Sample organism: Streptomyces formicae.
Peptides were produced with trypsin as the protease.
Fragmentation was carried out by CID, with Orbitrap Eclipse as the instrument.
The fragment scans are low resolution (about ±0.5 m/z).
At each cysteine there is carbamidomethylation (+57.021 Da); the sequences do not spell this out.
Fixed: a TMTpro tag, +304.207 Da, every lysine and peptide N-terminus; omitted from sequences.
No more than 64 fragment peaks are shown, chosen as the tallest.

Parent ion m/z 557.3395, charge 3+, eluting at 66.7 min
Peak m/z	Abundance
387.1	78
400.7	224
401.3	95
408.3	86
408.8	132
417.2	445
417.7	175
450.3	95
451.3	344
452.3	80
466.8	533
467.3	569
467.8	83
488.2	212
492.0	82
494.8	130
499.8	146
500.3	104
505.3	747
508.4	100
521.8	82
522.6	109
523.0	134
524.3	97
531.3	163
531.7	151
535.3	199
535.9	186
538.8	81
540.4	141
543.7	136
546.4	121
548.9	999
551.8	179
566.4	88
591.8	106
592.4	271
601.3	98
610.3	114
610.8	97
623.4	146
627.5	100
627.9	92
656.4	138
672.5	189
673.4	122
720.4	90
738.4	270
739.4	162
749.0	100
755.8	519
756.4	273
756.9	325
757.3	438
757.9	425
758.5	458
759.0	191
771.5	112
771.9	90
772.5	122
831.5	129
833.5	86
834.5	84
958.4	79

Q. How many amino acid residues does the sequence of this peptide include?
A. 13 residues long.

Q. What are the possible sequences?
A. RIPEVVAIAGGQR [99%]

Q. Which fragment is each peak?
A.
mz,ion
417.2,y4
488.2,y5 +A
601.3,y6 +I
672.5,y7 +A
771.5,y8 +V
548.9,y11^2 +PEV
450.3,b5^2
499.8,b6^2 +V
535.3,b7^2 +A
591.8,b8^2 +I
627.5,b9^2 +A
546.4,a2

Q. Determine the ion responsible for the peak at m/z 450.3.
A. The peak at m/z 450.3 comes from b5^2, that is, the first 5 residues (RIPEV), charge 2+.

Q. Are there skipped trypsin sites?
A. 1 left uncut: after R1.

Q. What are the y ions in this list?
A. y4, y5, y6, y7, y8 and y11.